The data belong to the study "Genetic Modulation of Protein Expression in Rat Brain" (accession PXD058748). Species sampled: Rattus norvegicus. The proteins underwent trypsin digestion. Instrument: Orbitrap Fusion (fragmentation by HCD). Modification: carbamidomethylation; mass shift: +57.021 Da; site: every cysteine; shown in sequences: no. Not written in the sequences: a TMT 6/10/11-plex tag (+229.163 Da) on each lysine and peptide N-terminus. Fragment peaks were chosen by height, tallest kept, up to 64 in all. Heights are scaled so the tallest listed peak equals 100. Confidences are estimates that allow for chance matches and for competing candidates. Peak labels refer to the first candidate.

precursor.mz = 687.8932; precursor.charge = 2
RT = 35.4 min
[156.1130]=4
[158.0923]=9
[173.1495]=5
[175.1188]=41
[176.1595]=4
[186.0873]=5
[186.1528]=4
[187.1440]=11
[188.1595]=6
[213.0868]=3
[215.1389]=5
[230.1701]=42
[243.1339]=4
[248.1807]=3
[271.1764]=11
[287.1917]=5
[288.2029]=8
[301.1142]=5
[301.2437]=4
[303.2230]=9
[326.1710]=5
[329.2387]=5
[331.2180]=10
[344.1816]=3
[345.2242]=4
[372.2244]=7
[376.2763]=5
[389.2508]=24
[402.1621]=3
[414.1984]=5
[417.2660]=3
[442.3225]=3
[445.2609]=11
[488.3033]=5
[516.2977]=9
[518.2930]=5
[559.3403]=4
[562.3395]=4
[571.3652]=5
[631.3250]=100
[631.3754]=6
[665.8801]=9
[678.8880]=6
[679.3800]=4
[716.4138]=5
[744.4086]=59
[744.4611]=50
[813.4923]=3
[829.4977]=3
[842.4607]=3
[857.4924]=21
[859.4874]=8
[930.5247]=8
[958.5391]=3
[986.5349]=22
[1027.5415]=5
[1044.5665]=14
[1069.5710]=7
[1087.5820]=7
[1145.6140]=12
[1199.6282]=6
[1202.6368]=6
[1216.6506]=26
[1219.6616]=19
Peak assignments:
| m/z | ion |
|---|---|
| 175.1188 | y1 |
| 288.2029 | y2 |
| 389.2508 | y3 |
| 518.2930 | y4 |
| 631.3754 | y5 |
| 744.4611 | y6 |
| 859.4874 | y7 |
| 930.5247 | y8 |
| 1044.5665 | y9 |
| 331.2180 | b1 |
| 445.2609 | b2 |
| 516.2977 | b3 |
| 631.3250 | b4 |
| 744.4086 | b5 |
| 857.4924 | b6 |
| 986.5349 | b7 |
| 1087.5820 | b8 |
| 158.0923 | y1-17 |
| 271.1764 | y2-17 |
| 372.2244 | y3-17 |
| 842.4607 | y7-17 |
| 1027.5415 | y9-17 |
| 1069.5710 | b8-18 |
| 303.2230 | a1 |
| 417.2660 | a2 |
| 488.3033 | a3 |
| 716.4138 | a5 |
| 829.4977 | a6 |
| 958.5391 | a7 |
| 678.8880 | parent-18^2 |
| 679.3800 | parent-17^2 |
| 186.0873 | NA internal |
| 187.1440 | TL-28 internal |
| 215.1389 | TL internal |
| 243.1339 | IE internal |
| 301.1142 | NAD internal |
| 326.1710 | IET-18 internal |
| 344.1816 | IET internal |
| 414.1984 | NADI internal |
| 230.1701 | cleaved tag |
Leading candidate: TNADIIETLR
Chance of being right: 99%
Elemental formula: C56[13C]4H104N15[15N]O20 | Error: +0.1 ppm | Intensity explained: 79% | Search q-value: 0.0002 | Protein's organism: Rattus norvegicus | Order taken from the database: none